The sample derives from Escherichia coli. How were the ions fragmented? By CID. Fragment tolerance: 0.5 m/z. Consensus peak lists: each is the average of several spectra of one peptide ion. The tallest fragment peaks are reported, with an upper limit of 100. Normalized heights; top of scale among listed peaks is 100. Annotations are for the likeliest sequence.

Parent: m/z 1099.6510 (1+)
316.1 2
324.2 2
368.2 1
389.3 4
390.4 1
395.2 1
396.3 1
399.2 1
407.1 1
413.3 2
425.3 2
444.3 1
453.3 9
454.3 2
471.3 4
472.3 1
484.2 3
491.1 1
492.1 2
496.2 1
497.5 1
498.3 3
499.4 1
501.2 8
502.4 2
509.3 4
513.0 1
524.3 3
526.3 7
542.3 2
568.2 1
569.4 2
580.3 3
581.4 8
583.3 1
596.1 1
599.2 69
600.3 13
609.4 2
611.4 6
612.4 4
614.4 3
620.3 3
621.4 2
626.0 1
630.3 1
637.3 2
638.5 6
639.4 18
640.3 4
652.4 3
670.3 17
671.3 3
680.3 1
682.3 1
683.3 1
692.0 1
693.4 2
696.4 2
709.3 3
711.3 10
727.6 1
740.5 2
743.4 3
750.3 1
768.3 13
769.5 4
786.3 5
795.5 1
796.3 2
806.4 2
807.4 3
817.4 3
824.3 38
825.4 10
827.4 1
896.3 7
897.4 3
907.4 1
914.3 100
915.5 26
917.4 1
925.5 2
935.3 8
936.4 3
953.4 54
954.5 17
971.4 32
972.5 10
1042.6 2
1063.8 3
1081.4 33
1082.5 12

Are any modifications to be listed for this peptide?
The answer is no.

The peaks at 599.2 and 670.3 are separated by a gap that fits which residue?
The match is alanine (A): gap 71.1, residue mass 71.0.

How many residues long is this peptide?
Residues: 10.

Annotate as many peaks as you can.
| m/z | ion |
|---|---|
| 599.2 | y5 |
| 670.3 | y6 |
| 817.4 | y7 |
| 914.3 | y8 |
| 711.3 | b7 |
| 824.3 | b8 |
| 953.4 | b9 |
| 806.4 | b8-H2O |
| 1081.4 | prec-H2O |
| 600.3 | y5 iso1 |
| 671.3 | y6 iso1 |
| 825.4 | b8 iso1 |
| 954.5 | b9 iso1 |

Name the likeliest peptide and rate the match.
GKPFAPLLEK - 99%

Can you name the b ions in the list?
b7, b8 and b9.

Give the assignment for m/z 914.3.
m/z 914.3 is identified as y8, representing the last 8 residues (PFAPLLEK), charge 1+.

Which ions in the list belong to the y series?
y5, y6, y7 and y8.